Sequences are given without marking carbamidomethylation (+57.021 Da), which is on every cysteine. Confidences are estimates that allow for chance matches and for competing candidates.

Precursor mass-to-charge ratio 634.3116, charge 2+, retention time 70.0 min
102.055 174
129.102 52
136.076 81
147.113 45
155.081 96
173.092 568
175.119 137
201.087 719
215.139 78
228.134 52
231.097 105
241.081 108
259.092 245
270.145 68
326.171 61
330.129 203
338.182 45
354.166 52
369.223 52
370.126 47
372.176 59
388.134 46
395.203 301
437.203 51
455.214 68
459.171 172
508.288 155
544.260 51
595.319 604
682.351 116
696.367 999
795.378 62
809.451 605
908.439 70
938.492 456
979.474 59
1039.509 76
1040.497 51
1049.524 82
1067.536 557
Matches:
1. AEEELTSLGYR, confident, 99%
PTMs: none | Molecular formula: C54H86N14O21 | Error: -0.4 ppm | Explained intensity: 86% | Neutral mass: 1266.609 Da
Fragment matches:
y1 +R: 175.119
y2 +Y: 338.182
y3 +G: 395.203
y4 +L: 508.288
y5 +S: 595.319
y6 +T: 696.367
y7 +L: 809.451
y8 +E: 938.492
y9 +E: 1067.536
b2 +AE: 201.087
b3 +E: 330.129
b4 +E: 459.171
y9-H2O: 1049.524
a2: 173.092
LT internal: 215.139
EE-CO internal: 231.097
EE-H2O internal: 241.081
EE internal: 259.092
EEL-H2O internal: 354.166
EEE-H2O internal: 370.126
EEL internal: 372.176
EEE internal: 388.134
Imm-E: 102.055
Imm-Y: 136.076

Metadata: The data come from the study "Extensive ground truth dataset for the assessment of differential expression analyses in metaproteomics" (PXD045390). Digestion: trypsin. How were the spectra acquired? On Orbitrap Exploris 480, using HCD.